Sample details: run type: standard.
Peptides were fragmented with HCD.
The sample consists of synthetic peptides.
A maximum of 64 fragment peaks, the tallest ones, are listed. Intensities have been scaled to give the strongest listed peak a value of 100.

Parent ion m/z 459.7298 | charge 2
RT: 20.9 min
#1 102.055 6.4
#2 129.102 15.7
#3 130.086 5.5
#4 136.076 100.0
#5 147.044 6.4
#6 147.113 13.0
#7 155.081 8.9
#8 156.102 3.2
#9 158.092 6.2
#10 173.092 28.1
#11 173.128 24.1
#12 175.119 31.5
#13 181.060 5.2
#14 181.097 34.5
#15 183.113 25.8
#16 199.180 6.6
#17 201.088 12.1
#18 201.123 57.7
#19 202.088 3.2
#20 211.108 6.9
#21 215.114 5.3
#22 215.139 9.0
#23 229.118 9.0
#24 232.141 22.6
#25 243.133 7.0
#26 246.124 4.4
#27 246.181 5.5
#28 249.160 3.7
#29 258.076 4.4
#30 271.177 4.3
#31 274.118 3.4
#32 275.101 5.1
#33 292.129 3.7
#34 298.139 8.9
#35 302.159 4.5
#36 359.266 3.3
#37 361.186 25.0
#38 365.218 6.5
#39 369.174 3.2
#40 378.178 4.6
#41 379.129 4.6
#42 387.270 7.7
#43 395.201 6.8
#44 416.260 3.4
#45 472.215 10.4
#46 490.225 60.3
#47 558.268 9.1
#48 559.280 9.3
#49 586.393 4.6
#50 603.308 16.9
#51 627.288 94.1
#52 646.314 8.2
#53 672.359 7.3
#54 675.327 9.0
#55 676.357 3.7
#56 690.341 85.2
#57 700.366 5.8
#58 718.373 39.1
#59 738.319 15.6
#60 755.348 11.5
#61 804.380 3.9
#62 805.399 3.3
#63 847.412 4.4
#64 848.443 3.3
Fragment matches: 175.119 y1+ +R; 232.141 y2+ +G; 361.186 y3+ +E; 490.225 y4+ +E; 603.308 y5+ +L; 302.159 y5++; 690.341 y6+ +S; 229.118 b2+ +EV; 158.092 y1-NH3+; 215.114 y2-NH3+; 472.215 y4-H2O+; 211.108 b2-H2O+; 298.139 b3-H2O+; 102.055 a1+; 201.123 a2+
Proposed peptide: EVSLEEGR (99%)
PTMs: none
Mass error: -0.4 ppm
Share of listed intensity explained: 37%
Cleavages seen: 6 of 7
Precursor neutral mass: 917.445 Da